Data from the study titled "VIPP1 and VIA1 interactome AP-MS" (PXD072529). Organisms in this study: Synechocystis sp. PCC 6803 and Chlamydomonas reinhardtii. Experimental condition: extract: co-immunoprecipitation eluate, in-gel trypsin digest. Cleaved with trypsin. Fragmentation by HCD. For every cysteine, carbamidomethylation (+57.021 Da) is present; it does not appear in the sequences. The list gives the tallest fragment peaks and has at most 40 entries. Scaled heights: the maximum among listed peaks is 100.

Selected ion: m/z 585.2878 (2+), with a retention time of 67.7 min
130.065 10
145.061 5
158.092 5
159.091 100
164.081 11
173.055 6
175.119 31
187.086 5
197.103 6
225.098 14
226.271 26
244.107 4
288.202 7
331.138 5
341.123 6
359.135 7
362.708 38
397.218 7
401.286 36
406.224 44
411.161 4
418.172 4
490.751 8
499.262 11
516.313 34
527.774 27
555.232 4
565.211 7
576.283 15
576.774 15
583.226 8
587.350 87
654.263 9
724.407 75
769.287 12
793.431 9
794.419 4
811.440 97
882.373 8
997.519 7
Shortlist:
1) DGCIHEVALR (0.99)
Precursor error: -4.1 ppm
Explained intensity: 44%
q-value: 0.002
Protein's organism: Chlamydomonas reinhardtii
Neutral mass: 1168.561 Da
Order taken from the database: C3-I4, E6-A8
Interpreted peaks: a2 at 145.061 | y1-NH3 at 158.092 | b2 at 173.055 | y1 at 175.119 | y2 at 288.202 | y6^2 at 362.708 | y8-NH3^2 at 490.751 | y8^2 at 499.262 | y9^2 at 527.774 | a5 at 555.232 | b5-H2O at 565.211 | p-H2O^2 at 576.283 | p-NH3^2 at 576.774 | b5 at 583.226 | y5 at 587.350 | y6 at 724.407 | b8 at 882.373 | y8 at 997.519